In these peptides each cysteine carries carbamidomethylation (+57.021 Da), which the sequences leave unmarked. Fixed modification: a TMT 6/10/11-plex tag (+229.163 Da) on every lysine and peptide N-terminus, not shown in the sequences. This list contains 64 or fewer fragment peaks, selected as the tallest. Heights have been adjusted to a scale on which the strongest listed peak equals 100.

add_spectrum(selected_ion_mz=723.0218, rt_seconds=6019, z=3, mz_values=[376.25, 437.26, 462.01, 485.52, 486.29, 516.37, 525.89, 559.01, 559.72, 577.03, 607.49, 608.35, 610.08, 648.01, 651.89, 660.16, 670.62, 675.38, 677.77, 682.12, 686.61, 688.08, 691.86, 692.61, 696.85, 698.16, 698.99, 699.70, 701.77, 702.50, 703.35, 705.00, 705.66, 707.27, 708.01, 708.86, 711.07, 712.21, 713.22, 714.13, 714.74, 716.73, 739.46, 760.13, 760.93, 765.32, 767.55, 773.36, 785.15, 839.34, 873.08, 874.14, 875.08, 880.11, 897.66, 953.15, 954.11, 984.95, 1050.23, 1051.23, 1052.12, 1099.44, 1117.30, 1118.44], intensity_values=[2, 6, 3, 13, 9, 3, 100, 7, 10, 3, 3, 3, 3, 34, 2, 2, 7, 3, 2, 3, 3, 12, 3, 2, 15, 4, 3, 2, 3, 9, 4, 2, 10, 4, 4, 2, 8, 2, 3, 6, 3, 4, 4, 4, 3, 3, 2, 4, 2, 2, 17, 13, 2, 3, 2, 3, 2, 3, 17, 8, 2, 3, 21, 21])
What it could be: {"ANTEDLPFPPASSSDSFR": 0.90}
Mass error: +0.2 ppm; Explained intensity: 47%; Cleavages seen: 6 of 17; Organism: Mus musculus; Order not fixed by the main ion series: A1-D5, P9-A11, S13-R18
Annotated peaks: 698.16 y6, 785.15 y7, 1050.23 y10, 525.89 y10++, 648.01 y12++, 760.13 b5, 873.08 b6, 485.52 b7++, 1117.30 b8, 1051.23 y10 isotope

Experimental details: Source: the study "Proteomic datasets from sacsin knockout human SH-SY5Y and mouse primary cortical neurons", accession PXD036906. The sample was taken from Mus musculus. Proteolytic enzyme: trypsin. The fragmentation method was CID. The fragment scans are low resolution (about ±0.5 m/z).